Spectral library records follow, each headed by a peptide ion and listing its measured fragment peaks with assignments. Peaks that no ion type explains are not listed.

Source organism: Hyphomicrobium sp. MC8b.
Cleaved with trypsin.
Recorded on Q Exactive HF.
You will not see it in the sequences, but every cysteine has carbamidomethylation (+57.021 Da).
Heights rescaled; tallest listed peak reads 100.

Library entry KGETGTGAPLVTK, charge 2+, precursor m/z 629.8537
(129.102, 100) "y1-H2O"
(248.160, 70) "y2"
(702.339, 62) "b8"
(147.113, 39) "y1"
(912.481, 36) "b10"
(557.367, 28) "y5"
(130.086, 22) "y1-NH3"
(347.228, 17) "y3"
(230.150, 14) "y2-H2O"
(211.144, 14) "internal PL"
(400.201, 14) "b9 2+"
(1130.593, 8) "y12"
(894.477, 7) "b10-H2O"
(310.213, 7) "internal PLV"
(843.492, 7) "y9"
(101.108, 6) "a1"
(169.098, 5) "b2-NH3"
(186.124, 5) "b2"
(297.155, 5) "b3-H2O"
(684.324, 5) "b8-H2O"
(183.149, 5) "internal PL-CO"
(315.168, 5) "b3"
(685.315, 4) "b8-NH3"
(343.161, 4) "b8-NH3 2+"
(411.259, 4) "internal PLVT"
(391.194, 4) "b9-H2O 2+"
Assignment confidence: almost certain